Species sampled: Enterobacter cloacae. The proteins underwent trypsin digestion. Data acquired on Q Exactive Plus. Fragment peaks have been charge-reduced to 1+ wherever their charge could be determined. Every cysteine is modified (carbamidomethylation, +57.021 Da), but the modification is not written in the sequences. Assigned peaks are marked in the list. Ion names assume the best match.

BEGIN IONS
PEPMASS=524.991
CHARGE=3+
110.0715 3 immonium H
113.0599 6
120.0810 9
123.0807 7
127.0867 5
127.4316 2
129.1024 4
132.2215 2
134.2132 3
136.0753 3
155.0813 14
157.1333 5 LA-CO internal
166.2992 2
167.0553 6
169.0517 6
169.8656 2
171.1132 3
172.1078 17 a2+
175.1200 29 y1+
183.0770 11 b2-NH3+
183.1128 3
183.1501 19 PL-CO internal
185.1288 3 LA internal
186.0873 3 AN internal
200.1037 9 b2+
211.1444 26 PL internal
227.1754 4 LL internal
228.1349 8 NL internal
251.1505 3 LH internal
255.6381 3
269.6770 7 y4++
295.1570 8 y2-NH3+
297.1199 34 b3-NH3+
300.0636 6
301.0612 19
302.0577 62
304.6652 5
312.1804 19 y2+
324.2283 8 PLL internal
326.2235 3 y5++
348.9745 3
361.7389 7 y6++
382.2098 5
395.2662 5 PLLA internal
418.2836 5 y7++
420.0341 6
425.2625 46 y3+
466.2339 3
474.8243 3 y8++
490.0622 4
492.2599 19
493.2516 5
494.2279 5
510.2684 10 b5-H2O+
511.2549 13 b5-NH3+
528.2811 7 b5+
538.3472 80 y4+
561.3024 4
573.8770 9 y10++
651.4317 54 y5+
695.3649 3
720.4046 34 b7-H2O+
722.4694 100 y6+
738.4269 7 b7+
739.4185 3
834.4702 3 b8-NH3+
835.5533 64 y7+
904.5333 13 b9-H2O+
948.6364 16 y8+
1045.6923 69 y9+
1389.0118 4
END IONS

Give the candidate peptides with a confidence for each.
QANLTPLLAILLHR (0.99)

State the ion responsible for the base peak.
Ion y6+ is the peak at m/z 722.4694: the last 6 residues (AILLHR), charge 1+.

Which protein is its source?
DNA-binding protein YbiB (ybiB, A0A7H8UJ02), residues 94 to 107.

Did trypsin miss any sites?
None present.